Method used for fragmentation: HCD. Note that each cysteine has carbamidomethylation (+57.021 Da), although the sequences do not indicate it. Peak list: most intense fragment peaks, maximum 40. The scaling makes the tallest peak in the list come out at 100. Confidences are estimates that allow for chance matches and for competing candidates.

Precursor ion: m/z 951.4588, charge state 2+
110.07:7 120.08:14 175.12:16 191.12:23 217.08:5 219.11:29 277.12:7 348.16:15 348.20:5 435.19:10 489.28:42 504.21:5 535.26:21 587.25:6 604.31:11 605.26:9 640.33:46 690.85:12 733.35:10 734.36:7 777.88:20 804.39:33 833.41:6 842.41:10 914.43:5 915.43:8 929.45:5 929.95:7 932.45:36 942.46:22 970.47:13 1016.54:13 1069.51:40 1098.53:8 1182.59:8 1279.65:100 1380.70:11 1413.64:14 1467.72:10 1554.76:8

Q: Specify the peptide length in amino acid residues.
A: Its length is 17 residues.

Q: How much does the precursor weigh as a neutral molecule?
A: By the relation M = (m/z − 1.00728) × 2, M is 1900.903 Da.

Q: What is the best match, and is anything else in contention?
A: AFESSTPLHQAEDSQVR 0.99

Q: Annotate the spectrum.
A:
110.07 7 imm H
120.08 14 imm F
175.12 16 y1
191.12 23 a2
217.08 5 int(ES)
219.11 29 b2
277.12 7 int(FE)
348.16 15 b3
348.20 5 int(PLH)
435.19 10 b4
489.28 42 y4
504.21 5 b5-H2O
535.26 21 y9(2+)
587.25 6 ?
604.31 11 y5
605.26 9 b6-H2O
640.33 46 y11(2+)
690.85 12 y12(2+)
733.35 10 y6
734.36 7 y13(2+)
777.88 20 y14(2+)
804.39 33 y7
833.41 6 b8
842.41 10 y15(2+)
914.43 5 y8-H2O
915.43 8 y8-NH3
929.45 5 ?
929.95 7 ?
932.45 36 y8
942.46 22 p-H2O(2+)
970.47 13 b9
1016.54 13 ?
1069.51 40 y9
1098.53 8 b10
1182.59 8 y10
1279.65 100 y11
1380.70 11 y12
1413.64 14 b13
1467.72 10 y13
1554.76 8 y14

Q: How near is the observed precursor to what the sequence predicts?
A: m/z (calc) = 951.4530; error = +6.1 ppm.

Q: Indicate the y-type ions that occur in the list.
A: y1, y4, y5, y6, y7, y8, y9, y10, y11, y12, y13, y14 and y15.